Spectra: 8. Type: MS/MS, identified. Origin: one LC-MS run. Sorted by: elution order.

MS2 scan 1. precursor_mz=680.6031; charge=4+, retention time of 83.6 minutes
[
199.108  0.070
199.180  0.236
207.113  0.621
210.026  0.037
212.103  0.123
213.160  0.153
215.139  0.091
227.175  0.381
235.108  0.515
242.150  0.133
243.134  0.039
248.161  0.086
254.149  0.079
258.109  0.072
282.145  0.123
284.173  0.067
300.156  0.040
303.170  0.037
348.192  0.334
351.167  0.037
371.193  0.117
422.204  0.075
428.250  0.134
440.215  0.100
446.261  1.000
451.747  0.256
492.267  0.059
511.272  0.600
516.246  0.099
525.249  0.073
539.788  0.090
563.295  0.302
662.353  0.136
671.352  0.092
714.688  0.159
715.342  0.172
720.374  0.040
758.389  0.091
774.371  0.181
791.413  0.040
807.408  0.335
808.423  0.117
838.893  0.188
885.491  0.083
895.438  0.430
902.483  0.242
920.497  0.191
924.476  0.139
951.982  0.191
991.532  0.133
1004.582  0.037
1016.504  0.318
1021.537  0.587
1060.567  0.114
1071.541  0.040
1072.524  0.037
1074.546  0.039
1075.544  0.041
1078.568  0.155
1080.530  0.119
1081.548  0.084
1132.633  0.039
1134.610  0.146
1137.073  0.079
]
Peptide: SFLVLQEILESEEKGDPNKPSGFR [99%]
Organism: Homo sapiens
Interpreted peaks:
207.113 a2
235.108 b2
348.192 b3
371.193 int(LQE)
451.747 y8²⁺
563.295 y5
758.389 y20³⁺
774.371 y14²⁺
791.413 y21³⁺
838.893 y15²⁺
895.438 y16²⁺
902.483 y8
951.982 y17²⁺
1016.504 y18²⁺
1080.530 y19²⁺
1137.073 y20²⁺

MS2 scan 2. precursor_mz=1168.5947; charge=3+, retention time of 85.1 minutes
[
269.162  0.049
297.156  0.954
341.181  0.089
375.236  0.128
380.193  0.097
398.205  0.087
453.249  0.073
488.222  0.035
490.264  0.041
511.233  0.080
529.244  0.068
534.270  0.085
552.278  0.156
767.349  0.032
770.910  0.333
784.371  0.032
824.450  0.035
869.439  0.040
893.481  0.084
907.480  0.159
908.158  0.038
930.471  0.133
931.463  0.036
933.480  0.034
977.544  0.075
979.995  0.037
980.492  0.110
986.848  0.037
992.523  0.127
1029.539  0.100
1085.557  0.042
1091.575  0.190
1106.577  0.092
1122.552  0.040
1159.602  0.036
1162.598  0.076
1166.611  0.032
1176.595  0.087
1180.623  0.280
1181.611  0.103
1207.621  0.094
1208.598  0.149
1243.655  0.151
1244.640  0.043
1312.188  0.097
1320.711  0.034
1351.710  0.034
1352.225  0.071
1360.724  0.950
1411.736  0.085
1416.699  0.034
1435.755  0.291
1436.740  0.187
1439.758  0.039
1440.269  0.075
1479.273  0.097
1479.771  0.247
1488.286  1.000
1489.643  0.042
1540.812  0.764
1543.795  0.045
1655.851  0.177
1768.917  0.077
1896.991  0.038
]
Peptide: TMPAQPGTPPLSSTQLQIDPSLHEFQLVDLSR [90%]
Organism: Homo sapiens
Interpreted peaks:
297.156 int(PAQ)
375.236 y3
380.193 int(LHE)
490.264 y4
511.233 b5-H2O
529.244 b5
552.278 int(PAQPGT)
767.349 b8-NH3
770.910 y13²⁺
784.371 b8
977.544 y8
1091.575 b11
1106.577 y9
1162.598 p-H2O³⁺
1243.655 y10
1312.188 y23²⁺
1351.710 y24-H2O²⁺
1352.225 y24-NH3²⁺
1360.724 y24²⁺
1439.758 y26²⁺
1440.269 y26²⁺ M+1
1479.273 y27-H2O²⁺
1479.771 y27-NH3²⁺
1488.286 y27²⁺
1540.812 y13
1543.795 y28-NH3²⁺
1655.851 y14
1768.917 y15
1896.991 y16

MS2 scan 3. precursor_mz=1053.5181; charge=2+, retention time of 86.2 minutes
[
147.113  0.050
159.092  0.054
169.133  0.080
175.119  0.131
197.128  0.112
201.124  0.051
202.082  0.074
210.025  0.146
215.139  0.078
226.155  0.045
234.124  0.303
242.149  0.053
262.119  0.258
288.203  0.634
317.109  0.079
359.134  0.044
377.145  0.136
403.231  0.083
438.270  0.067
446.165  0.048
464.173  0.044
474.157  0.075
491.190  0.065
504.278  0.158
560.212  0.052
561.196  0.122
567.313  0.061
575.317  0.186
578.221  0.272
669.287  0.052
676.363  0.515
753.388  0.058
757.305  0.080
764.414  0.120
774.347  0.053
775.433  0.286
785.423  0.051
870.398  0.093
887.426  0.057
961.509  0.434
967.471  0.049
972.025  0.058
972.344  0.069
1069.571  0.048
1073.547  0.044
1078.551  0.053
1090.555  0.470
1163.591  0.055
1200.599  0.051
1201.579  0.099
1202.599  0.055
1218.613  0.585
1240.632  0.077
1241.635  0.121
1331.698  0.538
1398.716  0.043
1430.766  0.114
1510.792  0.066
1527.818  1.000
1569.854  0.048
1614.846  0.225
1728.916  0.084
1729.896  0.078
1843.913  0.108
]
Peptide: NFDNSPVLQEWVTATDIR with an M+1 precursor [90%]
Organism: Homo sapiens
Interpreted peaks:
159.092 Imm-W
169.133 int(PV-CO)
175.119 y1
197.128 int(PV)
201.124 int(VT)
202.082 int(NS)
234.124 a2
242.149 int(LQ)
262.119 b2
288.203 y2
317.109 int(DNS)
359.134 b3-H2O
377.145 b3
403.231 y3
438.270 int(PVLQ)
474.157 b4-NH3
491.190 b4
504.278 y4
560.212 b5-H2O
561.196 b5-NH3
567.313 int(PVLQE)
575.317 y5
578.221 b5
676.363 y6
764.414 y13²⁺
774.347 b7
775.433 y7
870.398 b8-NH3
887.426 b8
961.509 y8
1090.555 y9
1200.599 y10-H2O
1201.579 y10-NH3
1218.613 y10
1331.698 y11
1430.766 y12
1510.792 y13-NH3
1527.818 y13
1614.846 y14
1843.913 y16

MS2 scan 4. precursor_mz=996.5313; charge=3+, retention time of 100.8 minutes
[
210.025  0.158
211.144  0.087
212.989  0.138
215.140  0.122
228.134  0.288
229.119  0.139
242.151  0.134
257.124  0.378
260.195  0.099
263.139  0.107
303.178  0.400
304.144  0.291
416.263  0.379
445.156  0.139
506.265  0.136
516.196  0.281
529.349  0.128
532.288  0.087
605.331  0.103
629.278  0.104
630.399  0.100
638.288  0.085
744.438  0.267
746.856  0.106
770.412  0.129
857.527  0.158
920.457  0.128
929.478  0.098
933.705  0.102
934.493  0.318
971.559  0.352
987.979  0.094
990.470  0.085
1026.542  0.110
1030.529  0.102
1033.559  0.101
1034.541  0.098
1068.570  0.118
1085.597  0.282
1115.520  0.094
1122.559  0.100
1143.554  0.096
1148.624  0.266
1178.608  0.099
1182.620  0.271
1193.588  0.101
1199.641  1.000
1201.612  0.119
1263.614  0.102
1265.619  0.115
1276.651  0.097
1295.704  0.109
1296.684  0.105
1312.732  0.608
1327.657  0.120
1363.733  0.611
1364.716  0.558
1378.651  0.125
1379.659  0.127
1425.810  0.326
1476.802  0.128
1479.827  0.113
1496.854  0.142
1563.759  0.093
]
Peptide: GQAFSFEAQGGLANIAILNNNLNTLIQR [99%]
Organism: Homo sapiens
Interpreted peaks:
215.140 int(TL)
228.134 int(NI)
242.151 int(IQ)
257.124 b3
303.178 y2
416.263 y3
529.349 y4
630.399 y5
638.288 b6
744.438 y6
857.527 y7
971.559 y8
1068.570 y9-NH3
1085.597 y9
1182.620 y10-NH3
1199.641 y10
1295.704 y11-NH3
1312.732 y11
1378.651 b14
1379.659 b14 M+1
1425.810 y12
1479.827 y13-NH3
1496.854 y13

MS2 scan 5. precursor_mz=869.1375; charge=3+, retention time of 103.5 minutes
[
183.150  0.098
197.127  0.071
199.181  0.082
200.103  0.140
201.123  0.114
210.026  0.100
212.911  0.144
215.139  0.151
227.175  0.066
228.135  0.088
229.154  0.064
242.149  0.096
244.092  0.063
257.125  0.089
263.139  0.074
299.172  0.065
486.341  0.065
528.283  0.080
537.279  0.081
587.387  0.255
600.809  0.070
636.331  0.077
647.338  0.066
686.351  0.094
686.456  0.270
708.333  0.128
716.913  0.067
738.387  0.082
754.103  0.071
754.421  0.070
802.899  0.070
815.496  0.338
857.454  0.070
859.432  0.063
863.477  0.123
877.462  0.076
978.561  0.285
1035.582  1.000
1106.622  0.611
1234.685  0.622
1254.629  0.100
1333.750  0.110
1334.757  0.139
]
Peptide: GATGQTGLTTLAQAVQAGYEVTVLVR with an M+1 precursor [90%]
Organism: Homo sapiens
Interpreted peaks:
197.127 int(LT-H2O)
200.103 int(AQ)
201.123 int(VT)
215.139 int(LT)
228.135 int(VQ)
257.125 int(QAG)
299.172 int(QAV)
486.341 y4
587.387 y5
686.351 b8
686.456 y6
815.496 y7
978.561 y8
1035.582 y9
1106.622 y10
1234.685 y11
1254.629 b14-NH3
1333.750 y12
1334.757 y12 M+1

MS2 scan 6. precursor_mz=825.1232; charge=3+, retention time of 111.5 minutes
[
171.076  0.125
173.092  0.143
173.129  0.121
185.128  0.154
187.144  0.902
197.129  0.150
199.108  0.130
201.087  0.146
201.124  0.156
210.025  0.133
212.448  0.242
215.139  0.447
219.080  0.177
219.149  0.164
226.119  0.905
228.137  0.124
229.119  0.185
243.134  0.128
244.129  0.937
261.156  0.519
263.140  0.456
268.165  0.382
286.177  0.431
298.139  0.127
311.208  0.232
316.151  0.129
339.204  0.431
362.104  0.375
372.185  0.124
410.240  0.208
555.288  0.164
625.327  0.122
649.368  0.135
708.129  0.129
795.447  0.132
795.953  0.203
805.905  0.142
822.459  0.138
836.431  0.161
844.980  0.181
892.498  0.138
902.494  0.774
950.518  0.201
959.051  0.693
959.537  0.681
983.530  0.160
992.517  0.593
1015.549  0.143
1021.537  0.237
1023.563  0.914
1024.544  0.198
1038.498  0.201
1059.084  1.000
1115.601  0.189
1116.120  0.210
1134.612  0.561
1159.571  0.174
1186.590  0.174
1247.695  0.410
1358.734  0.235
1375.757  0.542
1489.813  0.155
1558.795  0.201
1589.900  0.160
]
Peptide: AATLAELDVTLQLLEDKFLQNK [99%]
Organism: Homo sapiens
Interpreted peaks:
173.092 int(AT)
173.129 int(VT-CO)
185.128 int(LA)
187.144 int(TL-CO)
197.129 int(TL-H2O)
201.087 int(AE)
201.124 int(VT)
215.139 int(TL)
226.119 b3-H2O
229.119 int(LD)
243.134 int(EL)
244.129 b3
261.156 y2
268.165 int(ATL-H2O)
286.177 int(ATL)
298.139 int(DVT-H2O)
316.151 int(DVT)
339.204 b4-H2O
372.185 y3-NH3
410.240 b5-H2O
649.368 y5
795.447 y13²⁺
795.953 y13²⁺ M+1
844.980 y14²⁺
892.498 y7
902.494 y15²⁺
950.518 y16-NH3²⁺
959.051 y16²⁺
1021.537 y8
1023.563 y17²⁺
1059.084 y18²⁺
1115.601 y19²⁺
1134.612 y9
1247.695 y10
1358.734 y11-NH3
1375.757 y11
1589.900 y13

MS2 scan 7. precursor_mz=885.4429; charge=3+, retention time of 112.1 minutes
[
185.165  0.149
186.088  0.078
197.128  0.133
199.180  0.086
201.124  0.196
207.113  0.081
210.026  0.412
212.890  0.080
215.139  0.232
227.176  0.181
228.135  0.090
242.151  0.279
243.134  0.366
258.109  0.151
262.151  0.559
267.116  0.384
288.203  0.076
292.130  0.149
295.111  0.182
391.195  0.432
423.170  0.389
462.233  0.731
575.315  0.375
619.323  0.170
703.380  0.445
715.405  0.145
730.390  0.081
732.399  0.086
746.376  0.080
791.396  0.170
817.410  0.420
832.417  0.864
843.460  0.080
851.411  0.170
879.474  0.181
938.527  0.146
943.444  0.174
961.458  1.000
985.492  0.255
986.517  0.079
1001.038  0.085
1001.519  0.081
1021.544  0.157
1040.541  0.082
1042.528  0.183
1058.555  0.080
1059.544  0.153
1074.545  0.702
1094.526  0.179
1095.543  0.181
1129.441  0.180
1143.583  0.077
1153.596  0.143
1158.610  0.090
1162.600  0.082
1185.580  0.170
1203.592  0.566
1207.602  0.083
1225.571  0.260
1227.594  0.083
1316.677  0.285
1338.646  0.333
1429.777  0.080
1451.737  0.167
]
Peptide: MYQVDTLKDMLLELEEQLAESR [99%]
Organism: Homo sapiens
Interpreted peaks:
197.128 int(TL-H2O)
199.180 int(LL-CO)
215.139 int(TL)
227.176 int(LL)
228.135 int(QV)
242.151 int(QL)
243.134 int(LE)
258.109 int(EQ)
262.151 y2
267.116 a2
292.130 int(YQ)
295.111 b2
391.195 y3
423.170 b3
462.233 y4
575.315 y5
703.380 y6
832.417 y7
851.411 b7
943.444 y8-H2O
961.458 y8
1074.545 y9
1094.526 b9
1185.580 y10-H2O
1203.592 y10
1225.571 b10
1316.677 y11
1338.646 b11
1429.777 y12
1451.737 b12

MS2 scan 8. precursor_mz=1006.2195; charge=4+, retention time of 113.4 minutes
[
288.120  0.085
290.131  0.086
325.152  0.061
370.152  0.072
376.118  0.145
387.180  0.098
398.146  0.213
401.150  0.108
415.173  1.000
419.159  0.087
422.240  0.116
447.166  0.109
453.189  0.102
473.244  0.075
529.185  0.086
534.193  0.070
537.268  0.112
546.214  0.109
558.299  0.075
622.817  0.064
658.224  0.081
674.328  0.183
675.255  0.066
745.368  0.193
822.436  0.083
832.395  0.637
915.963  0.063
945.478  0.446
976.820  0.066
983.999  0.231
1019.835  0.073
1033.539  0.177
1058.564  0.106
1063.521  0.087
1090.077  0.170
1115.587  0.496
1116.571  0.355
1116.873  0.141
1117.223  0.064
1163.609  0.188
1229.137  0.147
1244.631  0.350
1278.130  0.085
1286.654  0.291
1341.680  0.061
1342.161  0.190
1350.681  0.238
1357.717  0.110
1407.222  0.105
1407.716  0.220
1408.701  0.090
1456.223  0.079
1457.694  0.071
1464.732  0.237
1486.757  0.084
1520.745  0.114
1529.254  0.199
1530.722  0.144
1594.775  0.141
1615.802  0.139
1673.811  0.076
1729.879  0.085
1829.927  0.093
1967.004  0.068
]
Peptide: NNWMESAMEDLQDMFIVHTIEEIEGLISAHDQFK with an M+1 precursor [90%]
Organism: Homo sapiens
Interpreted peaks:
288.120 int(ESA)
376.118 int(MED)
387.180 a3
398.146 b3-NH3
415.173 b3
419.159 int(MESA)
422.240 y3
473.244 y8²⁺
529.185 b4-NH3
537.268 y4
546.214 b4
558.299 y10²⁺
622.817 y11²⁺
658.224 b5-NH3
674.328 y5
675.255 b5
745.368 y6
832.395 y7
945.478 y8
976.820 y25³⁺
983.999 y17²⁺
1019.835 y26³⁺
1033.539 y18²⁺
1058.564 y9
1063.521 y27³⁺
1090.077 y19²⁺
1115.587 y10
1163.609 y20²⁺
1229.137 y21²⁺
1244.631 y11
1278.130 y22-NH3²⁺
1286.654 y22²⁺
1341.680 y23-H2O²⁺
1342.161 y23-NH3²⁺
1350.681 y23²⁺
1357.717 y12
1407.222 y24²⁺
1407.716 y24²⁺ M+1
1456.223 y25-NH3²⁺
1464.732 y25²⁺
1486.757 y13
1520.745 y26-NH3²⁺
1529.254 y26²⁺
1594.775 y27²⁺
1615.802 y14
1673.811 y29²⁺
1829.927 y16
1967.004 y17

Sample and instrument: The sample is from Homo sapiens. Sample conditions: material: lung tissue; clinical group: lung adenocarcinoma tumor; method: nanoLC-MS/MS, Q Exactive Plus, data-dependent, label-free. Ions fragmented via HCD.